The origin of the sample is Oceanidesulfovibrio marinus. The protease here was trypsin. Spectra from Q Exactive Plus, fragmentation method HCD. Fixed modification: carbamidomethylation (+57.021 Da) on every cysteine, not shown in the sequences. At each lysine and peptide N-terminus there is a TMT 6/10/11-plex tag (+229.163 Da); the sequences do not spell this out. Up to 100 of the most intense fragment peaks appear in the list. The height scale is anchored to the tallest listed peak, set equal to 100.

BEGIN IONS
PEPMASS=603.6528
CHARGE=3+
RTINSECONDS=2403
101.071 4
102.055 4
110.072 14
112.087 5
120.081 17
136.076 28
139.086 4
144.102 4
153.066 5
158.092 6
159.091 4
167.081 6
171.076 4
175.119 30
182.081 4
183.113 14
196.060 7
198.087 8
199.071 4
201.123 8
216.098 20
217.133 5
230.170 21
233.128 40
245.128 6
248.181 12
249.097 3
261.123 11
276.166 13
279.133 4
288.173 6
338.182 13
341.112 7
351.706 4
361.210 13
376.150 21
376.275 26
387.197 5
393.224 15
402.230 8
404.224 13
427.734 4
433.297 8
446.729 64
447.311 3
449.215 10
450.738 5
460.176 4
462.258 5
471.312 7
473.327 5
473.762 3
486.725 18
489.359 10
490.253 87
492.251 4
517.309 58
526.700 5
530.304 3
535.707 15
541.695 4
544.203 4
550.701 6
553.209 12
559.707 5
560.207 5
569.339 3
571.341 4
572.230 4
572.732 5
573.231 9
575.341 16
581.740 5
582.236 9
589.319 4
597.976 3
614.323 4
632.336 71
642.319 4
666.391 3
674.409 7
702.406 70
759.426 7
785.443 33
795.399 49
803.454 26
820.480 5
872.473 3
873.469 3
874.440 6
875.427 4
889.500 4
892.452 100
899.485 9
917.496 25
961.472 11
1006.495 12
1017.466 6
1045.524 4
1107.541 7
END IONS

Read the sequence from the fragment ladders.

Taking the precursor at m/z 603.6528 with its charge of 3+, we get a neutral mass of 1807.937 Da.

Reading from the C-terminal end, the y series starts at water plus a proton (19.018):
y1 175.119: +156.101 = R
y2 276.166: +101.047 = T
y3 404.224: +128.058 = Q
y4 517.309: +113.085 = L/I
y5 632.336: +115.027 = D
y6 795.399: +163.063 = Y
y7 892.452: +97.053 = P
y8 1006.495: +114.043 = N
y9 1107.541: +101.046 = T
From the last y ion to the intact peptide (MH+): 701.40 = an unresolved gap

b series (read from the N-terminus; start 1.007, a proton):
b1 361.210: +360.203 = M with the terminal +229.16
b2 490.253: +129.043 = E
b4 702.406: +212.153 = a mass that would fit L/I + V
b5 803.454: +101.048 = T
b6 917.496: +114.042 = N

Combined: ME<gap 212.153>TNPYDLQTR. These steps give only the mass of each gap. Each L may be isoleucine.

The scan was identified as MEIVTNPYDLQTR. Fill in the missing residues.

212.153 Da is IV, whose residues add up to 212.152.
Whole peptide: calculated 1807.934 Da, measured 1807.937.

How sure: high, 99%
Peaks accounted for: 101.071 -> imm Q, 102.055 -> imm E, 112.087 -> imm R-NH3, 136.076 -> imm Y, 158.092 -> y1-NH3, 175.119 -> y1, 183.113 -> int(VT-H2O), 198.087 -> int(TN-H2O), 201.123 -> int(VT), 216.098 -> int(TN), 230.170 -> whole tag, 233.128 -> int(PY-CO), 261.123 -> int(PY), 276.166 -> y2, 361.210 -> b1, 376.150 -> int(PYD), 387.197 -> y3-NH3, 404.224 -> y3, 446.729 -> y7++, 462.258 -> a2, 490.253 -> b2, 517.309 -> y4, 575.341 -> a3, 597.976 -> prec-NH3+++, 614.323 -> y5-H2O, 632.336 -> y5, 674.409 -> a4, 702.406 -> b4, 785.443 -> b5-H2O, 795.399 -> y6, 803.454 -> b5, 874.440 -> y7-H2O, 875.427 -> y7-NH3, 889.500 -> a6, 892.452 -> y7, 899.485 -> b6-H2O, 917.496 -> b6, 1006.495 -> y8, 1107.541 -> y9